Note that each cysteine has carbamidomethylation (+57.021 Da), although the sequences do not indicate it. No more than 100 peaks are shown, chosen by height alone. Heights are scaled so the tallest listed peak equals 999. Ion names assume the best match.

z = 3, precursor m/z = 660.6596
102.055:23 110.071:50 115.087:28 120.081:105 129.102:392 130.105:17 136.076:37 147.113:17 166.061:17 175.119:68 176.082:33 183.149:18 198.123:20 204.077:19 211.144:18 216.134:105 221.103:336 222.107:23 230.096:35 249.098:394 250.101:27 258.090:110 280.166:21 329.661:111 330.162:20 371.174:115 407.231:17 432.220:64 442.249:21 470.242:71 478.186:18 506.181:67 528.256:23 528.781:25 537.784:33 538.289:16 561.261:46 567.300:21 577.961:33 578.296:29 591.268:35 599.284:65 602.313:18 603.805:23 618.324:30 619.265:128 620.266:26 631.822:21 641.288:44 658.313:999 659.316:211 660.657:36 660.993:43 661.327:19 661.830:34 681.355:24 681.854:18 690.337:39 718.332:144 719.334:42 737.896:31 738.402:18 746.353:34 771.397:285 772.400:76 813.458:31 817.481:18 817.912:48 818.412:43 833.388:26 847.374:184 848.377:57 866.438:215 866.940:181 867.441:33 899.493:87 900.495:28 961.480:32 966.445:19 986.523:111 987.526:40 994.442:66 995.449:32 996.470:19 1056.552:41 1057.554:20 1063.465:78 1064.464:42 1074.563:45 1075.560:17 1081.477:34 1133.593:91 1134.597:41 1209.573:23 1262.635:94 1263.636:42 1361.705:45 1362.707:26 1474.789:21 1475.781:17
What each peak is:
- 102.055: imm(E)
- 110.071: imm(H)
- 120.081: imm(F)
- 175.119: y1
- 183.149: int. LP-CO
- 198.123: int. SK-H2O
- 211.144: int. LP
- 216.134: int. SK
- 221.103: a2
- 222.107: a2 M+1
- 230.096: int. PC-CO
- 249.098: b2
- 250.101: b2 M+1
- 258.090: int. PC
- 329.661: y5²⁺
- 330.162: y5²⁺ M+1
- 371.174: int. PCL
- 432.220: y3
- 470.242: int. PCLV
- 478.186: a4
- 506.181: b4
- 561.261: y4
- 567.300: y9²⁺
- 577.961: y14³⁺
- 578.296: y14³⁺ M+1
- 591.268: a5
- 599.284: int. PCLVE
- 619.265: b5
- 620.266: b5 M+1
- 631.822: y10²⁺
- 641.288: y5-NH3
- 658.313: y5
- 659.316: y5 M+1
- 660.657: precursor³⁺
- 660.993: precursor³⁺ M+1
- 661.327: precursor³⁺ M+2
- 681.355: y11²⁺
- 681.854: y11²⁺ M+1
- 690.337: a6
- 718.332: b6
- 719.334: b6 M+1
- 737.896: y12²⁺
- 738.402: y12²⁺ M+1
- 746.353: int. PCLVEF
- 771.397: y6
- 772.400: y6 M+1
- 817.912: y13²⁺
- 818.412: y13²⁺ M+1
- 847.374: b7
- 848.377: b7 M+1
- 866.438: y14²⁺
- 866.940: y14²⁺ M+1
- 867.441: y14²⁺ M+2
- 899.493: y7
- 900.495: y7 M+1
- 966.445: a8
- 986.523: y8
- 987.526: y8 M+1
- 994.442: b8
- 995.449: b8 M+1
- 1063.465: b9-H2O
- 1064.464: b9-H2O M+1
- 1081.477: b9
- 1133.593: y9
- 1134.597: y9 M+1
- 1209.573: b10
- 1262.635: y10
- 1263.636: y10 M+1
- 1361.705: y11
- 1362.707: y11 M+1
- 1474.789: y12
- 1475.781: y12 M+1
Putative IDs:
1) [Gln->pyro-Glu]-QHPCLVEFSKLPEQER [99%]
Modified residues: cyclisation to pyroglutamate on the N-terminus
Chemical formula: C87H134N24O27S
Calculated mass: 1978.9571 Da
Explained intensity: 85%
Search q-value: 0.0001
Source protein: Ryanodine receptor 2 (RYR2, Q92736)
Residues: 914-929
Organism: Homo sapiens

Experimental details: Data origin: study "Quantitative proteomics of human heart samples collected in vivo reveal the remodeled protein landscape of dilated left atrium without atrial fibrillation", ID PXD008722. Origin (species): Homo sapiens. Experimental condition: material: right atrium biopsy; clinical group: mitral valve regurgitation; fraction: 4. The protein sample was treated with trypsin for digestion. Instrument: Q Exactive (fragmentation by HCD).